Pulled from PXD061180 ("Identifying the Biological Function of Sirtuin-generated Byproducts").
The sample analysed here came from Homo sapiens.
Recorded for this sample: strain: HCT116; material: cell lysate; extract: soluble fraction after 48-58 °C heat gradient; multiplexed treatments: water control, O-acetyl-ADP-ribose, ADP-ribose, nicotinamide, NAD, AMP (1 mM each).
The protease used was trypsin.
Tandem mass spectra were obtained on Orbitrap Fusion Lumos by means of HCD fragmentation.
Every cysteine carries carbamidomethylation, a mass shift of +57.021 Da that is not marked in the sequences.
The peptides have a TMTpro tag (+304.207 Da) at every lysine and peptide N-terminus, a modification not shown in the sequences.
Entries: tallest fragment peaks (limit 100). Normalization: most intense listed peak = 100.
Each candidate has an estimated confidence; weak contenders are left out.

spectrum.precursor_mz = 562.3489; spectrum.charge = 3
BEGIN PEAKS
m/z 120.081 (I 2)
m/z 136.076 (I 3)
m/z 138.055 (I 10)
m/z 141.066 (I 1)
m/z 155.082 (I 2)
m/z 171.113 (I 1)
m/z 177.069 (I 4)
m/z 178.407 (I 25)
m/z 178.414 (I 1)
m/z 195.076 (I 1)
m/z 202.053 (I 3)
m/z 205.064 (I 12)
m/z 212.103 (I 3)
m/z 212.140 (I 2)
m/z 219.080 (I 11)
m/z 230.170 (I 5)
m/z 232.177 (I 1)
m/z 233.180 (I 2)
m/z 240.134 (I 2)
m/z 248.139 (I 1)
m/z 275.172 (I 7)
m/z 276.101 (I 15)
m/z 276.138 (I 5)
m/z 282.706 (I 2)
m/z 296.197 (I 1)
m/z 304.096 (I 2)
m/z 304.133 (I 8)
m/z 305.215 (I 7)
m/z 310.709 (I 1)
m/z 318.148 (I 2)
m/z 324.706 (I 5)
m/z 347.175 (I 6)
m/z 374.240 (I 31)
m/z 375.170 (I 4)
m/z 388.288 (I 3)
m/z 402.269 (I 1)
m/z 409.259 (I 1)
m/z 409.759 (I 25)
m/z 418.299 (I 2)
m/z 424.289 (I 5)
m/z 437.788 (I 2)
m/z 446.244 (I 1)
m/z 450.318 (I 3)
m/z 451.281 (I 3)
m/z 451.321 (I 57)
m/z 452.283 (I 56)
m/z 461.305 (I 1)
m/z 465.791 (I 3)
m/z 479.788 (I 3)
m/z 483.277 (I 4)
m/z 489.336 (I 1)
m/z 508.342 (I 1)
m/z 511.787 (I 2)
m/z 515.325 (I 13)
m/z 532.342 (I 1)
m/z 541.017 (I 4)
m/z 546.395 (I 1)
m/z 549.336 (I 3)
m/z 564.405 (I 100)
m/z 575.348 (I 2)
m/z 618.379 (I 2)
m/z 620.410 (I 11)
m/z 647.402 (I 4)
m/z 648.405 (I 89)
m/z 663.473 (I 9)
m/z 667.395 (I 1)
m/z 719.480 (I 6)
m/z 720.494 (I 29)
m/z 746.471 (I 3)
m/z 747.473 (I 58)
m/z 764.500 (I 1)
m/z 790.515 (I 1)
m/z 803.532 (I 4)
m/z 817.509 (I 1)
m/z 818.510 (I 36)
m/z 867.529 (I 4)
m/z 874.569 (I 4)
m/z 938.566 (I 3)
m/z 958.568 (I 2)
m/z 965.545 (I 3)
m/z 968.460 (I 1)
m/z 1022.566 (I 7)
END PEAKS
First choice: FPVVAM[+15.9949]GVLK (high)
Modifications: oxidation on M6
Chemical formula: C67[13C]14H135N13[15N]4O18S
Precursor error: +0.3 ppm
Cleavages seen: 9 of 9
Protein: Negative elongation factor C/D (NELFCD, Q8IXH7)
Protein positions: 420-429
Measured neutral mass: 1684.025 Da
Interpreted peaks: 451.32 -> y1, 564.41 -> y2, 282.71 -> y2++, 663.47 -> y3, 720.49 -> y4, 867.53 -> y5, 938.57 -> y6, 452.28 -> b1, 549.34 -> b2, 648.41 -> b3, 747.47 -> b4, 818.51 -> b5, 965.55 -> b6, 1022.57 -> b7, 546.40 -> y2-H2O, 803.53 -> y5-CH4SO, 874.57 -> y6-CH4SO, 958.57 -> b7-CH4SO, 424.29 -> a1, 620.41 -> a3, 719.48 -> a4, 790.52 -> a5, 541.02 -> parent-CH4SO+++, 171.11 -> internal VA, 177.07 -> internal M[+15.9949]G-CO, 205.06 -> internal M[+15.9949]G, 219.08 -> internal AM[+15.9949], 276.10 -> internal AM[+15.9949]G, 296.20 -> internal PVV, 304.13 -> internal M[+15.9949]GV, 318.15 -> internal VAM[+15.9949], 375.17 -> internal VAM[+15.9949]G, 120.08 -> imm F, 305.22 -> cleaved tag